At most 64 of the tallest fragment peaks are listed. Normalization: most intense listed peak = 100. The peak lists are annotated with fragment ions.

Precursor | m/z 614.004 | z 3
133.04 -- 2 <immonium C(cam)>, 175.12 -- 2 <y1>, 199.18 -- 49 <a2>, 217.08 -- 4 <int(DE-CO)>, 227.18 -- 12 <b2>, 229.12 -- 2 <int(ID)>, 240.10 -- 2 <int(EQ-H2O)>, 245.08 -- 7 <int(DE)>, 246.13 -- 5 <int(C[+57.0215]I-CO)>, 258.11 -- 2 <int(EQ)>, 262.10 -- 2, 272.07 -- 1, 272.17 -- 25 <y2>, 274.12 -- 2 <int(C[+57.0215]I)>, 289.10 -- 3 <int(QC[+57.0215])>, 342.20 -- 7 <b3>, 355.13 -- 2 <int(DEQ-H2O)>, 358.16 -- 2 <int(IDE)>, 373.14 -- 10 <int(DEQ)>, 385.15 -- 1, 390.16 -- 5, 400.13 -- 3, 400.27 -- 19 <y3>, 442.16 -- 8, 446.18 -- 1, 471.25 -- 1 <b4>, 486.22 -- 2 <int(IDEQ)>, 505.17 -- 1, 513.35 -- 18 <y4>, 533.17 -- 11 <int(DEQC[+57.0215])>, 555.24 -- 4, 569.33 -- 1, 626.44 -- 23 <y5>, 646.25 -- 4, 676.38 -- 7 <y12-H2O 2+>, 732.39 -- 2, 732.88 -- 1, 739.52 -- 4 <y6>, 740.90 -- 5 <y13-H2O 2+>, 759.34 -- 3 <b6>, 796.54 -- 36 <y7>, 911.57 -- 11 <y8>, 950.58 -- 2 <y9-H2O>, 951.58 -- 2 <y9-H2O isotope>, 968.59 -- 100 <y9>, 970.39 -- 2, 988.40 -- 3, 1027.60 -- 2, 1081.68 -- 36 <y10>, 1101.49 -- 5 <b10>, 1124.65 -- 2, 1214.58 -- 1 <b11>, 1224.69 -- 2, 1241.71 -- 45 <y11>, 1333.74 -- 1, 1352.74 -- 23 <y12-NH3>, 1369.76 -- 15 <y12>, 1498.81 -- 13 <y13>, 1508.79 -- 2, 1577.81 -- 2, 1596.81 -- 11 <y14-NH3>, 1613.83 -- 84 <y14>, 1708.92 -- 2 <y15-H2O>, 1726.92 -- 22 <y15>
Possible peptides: {"IIDEQC[+57.0215]IGDGLLLKPR": 0.99}
Modifications: carbamidomethylation on C6
Elemental formula: C80H138N22O25S
Calculated monoisotopic mass: 1838.9924 Da
Cleavages seen: 15 of 15
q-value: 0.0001
Precursor neutral mass: 1838.990 Da
Order not shown by the fragments: none

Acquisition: Species in the dataset: Spodoptera frugiperda and Trichoplusia ni. The enzyme used for digestion was trypsin. Fragments with a clear isotope pattern were recalculated as singly charged ions.